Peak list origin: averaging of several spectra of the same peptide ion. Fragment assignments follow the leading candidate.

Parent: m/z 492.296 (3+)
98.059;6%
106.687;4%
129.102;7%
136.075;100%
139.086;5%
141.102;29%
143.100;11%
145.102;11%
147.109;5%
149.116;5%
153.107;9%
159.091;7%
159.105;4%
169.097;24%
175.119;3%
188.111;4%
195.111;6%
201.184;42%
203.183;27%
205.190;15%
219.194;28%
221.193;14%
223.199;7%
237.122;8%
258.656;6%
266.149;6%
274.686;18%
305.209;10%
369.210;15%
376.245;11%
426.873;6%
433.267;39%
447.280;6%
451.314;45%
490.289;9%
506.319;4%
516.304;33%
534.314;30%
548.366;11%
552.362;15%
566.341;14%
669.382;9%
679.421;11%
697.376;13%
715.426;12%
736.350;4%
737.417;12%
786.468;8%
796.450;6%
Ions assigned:
451.314,y1 +K(itraq8)
566.341,y2 +D
679.421,y3 +L
433.267,b1 +(itraq8)-Q
534.314,b2 +T
697.376,b3 +Y
796.450,b4 +V
516.304,b2-H2O
506.319,a2
669.382,a3
136.075,imm Y
305.209,tag ion
Peptide candidates:
1. (itraq8)-QTYVLDK(itraq8), 0.99
Modified residues: an iTRAQ 8-plex tag on the N-terminus and an iTRAQ 8-plex tag on K7
Matched intensity: 43%
Bond coverage: 6 of 6
Organism: Arabidopsis thaliana
Order taken from the database: none

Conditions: The sample was prepared from Arabidopsis thaliana. The data were collected using HCD fragmentation.